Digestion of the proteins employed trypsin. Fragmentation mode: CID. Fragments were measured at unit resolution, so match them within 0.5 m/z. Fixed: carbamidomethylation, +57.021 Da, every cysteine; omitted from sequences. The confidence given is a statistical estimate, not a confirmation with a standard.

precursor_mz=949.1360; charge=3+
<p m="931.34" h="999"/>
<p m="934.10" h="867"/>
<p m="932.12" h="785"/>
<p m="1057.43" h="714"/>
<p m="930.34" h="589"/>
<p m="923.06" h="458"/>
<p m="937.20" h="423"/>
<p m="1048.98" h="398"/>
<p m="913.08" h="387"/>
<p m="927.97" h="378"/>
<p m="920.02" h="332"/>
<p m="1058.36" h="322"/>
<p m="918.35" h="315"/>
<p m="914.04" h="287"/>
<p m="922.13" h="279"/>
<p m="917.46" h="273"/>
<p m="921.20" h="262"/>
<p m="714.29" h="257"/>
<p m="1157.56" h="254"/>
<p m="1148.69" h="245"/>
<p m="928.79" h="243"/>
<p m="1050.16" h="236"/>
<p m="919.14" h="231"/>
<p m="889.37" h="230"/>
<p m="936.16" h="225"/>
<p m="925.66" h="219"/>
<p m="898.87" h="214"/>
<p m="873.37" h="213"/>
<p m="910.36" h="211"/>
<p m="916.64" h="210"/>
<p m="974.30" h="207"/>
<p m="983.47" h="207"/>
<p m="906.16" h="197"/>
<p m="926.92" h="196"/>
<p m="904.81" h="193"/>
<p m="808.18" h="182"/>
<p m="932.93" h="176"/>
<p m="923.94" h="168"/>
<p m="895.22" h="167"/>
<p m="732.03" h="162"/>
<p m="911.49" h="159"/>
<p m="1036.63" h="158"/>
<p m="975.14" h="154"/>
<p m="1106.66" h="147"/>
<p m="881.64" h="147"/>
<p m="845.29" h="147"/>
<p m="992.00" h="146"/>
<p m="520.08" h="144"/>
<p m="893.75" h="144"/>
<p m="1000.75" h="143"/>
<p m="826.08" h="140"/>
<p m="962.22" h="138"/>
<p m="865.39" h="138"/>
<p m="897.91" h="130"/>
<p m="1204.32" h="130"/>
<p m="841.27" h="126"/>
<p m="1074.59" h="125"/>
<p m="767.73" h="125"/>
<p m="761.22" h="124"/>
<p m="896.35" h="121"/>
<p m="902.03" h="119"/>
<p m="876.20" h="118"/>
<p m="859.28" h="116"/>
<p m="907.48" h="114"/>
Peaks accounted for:
520.08	y5
761.22	y7
1057.43	y20^2
1157.56	y22^2
898.87	b17^2 or y17-H2O^2
1148.69	y11 or y22-H2O^2
Match: ASEMLTVIEGTLYAAFVSSNLQDGSNK, probability 0.90
Mods: none
Elemental formula: C123H197N31O44S
Explained intensity: 10%
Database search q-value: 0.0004
Residues whose order the peaks leave open: A1-L5, T6-V7, I8-N20, L21-Q22, D23-K27